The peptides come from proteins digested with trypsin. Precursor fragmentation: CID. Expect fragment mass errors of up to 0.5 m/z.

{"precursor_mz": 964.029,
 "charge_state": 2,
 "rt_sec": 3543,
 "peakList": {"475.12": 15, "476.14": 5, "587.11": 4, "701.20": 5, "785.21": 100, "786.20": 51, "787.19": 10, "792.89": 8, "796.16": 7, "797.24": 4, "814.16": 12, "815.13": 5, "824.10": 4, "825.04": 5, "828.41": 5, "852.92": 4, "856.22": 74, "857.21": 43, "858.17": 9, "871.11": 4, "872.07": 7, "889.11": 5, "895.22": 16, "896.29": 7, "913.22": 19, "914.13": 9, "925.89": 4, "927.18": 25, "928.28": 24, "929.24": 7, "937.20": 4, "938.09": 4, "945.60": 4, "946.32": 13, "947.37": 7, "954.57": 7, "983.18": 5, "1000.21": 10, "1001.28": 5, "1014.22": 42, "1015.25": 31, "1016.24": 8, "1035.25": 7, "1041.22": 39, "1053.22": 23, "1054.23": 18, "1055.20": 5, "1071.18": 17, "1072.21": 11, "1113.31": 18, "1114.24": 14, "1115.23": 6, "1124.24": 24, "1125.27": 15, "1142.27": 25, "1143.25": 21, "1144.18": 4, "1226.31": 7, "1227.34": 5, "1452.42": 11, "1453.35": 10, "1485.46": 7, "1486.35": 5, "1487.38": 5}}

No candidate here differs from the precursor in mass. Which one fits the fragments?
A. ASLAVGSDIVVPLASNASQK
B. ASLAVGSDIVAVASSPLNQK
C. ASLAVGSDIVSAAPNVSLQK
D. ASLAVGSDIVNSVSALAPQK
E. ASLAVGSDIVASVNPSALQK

Answer C: ASLAVGSDIVSAAPNVSLQK. Matched b and y ion counts: 10 for A, 10 for B, 18 for C, 11 for D and 12 for E.

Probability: 0.99
Peak assignments:
  785.21 y7
  856.22 y8
  786.20 y7 isotope
  857.21 y8 isotope
  1014.22 y10
  1015.25 y10 isotope
  1142.27 b13
  927.18 y9
  1124.24 b13-H2O
  1053.22 b12-H2O
  1143.25 b13 isotope
  913.22 b10
  1113.31 y11
  1054.23 b12-H2O isotope
  1071.18 b12
  895.22 b10-H2O
  1125.27 b13-H2O isotope
  475.12 y4
  1114.24 y11 isotope
  814.16 b9
  1072.21 b12 isotope
  1452.42 b16
  1000.21 b11
  1453.35 b16 isotope
  914.13 b10 isotope
  792.89 y16++
  896.29 b10-H2O isotope
  796.16 b9-H2O
  1485.46 y15
  476.14 y4 isotope
  828.41 y17++
  983.18 b11-NH3
  1486.35 y15 isotope
  701.20 b8
  815.13 b9 isotope
  1001.28 b11 isotope
  797.24 b9-H2O isotope